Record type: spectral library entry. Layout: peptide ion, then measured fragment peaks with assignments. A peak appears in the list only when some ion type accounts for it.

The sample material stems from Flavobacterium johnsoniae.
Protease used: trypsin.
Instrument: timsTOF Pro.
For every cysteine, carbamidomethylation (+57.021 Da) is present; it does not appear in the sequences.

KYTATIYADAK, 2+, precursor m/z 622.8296
333.176 / 3 "y3" | 336.154 / 3 "YTA internal" | 404.208 / 3 "y4" | 437.201 / 2 "YTAT internal" | 514.254 / 3 "b9++"
567.277 / 3 "y5" | 613.824 / 4 "parent-H2O++" | 614.327 / 8 "parent-NH3++" | 661.357 / 3 "b6-NH3" | 678.382 / 10 "b6"
781.402 / 2 "y7" | 823.428 / 5 "b7-H2O" | 852.438 / 3 "y8" | 953.504 / 8 "y9" | 1027.513 / 3 "b9"
1116.551 / 4 "y10" | 1244.650 / 100 "parent"
ID confidence: very strong, 99%

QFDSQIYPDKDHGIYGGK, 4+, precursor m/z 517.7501
261.152 / 22 "y3" | 391.160 / 14 "b3" | 420.212 / 6 "y15++++" | 424.220 / 25 "y4" | 460.190 / 7 "b4-H2O"
461.162 / 13 "b4-NH3" | 478.189 / 6 "b4" | 545.268 / 22 "y10++" | 588.243 / 38 "b5-H2O" | 593.794 / 100 "y11++"
594.325 / 27 "y6" | 606.248 / 31 "b5" | 650.287 / 10 "PDKDHG internal" | 666.319 / 28 "y12-H2O++" | 675.326 / 26 "y12++"
701.322 / 36 "b6-H2O" | 719.336 / 15 "b6" | 731.380 / 18 "y7" | 846.419 / 6 "y8" | 974.508 / 29 "y9"
1089.532 / 11 "y10" | 1168.586 / 26 "y11-H2O" | 1169.562 / 7 "y11-NH3" | 1462.730 / 13 "y13"
ID confidence: very strong, 99%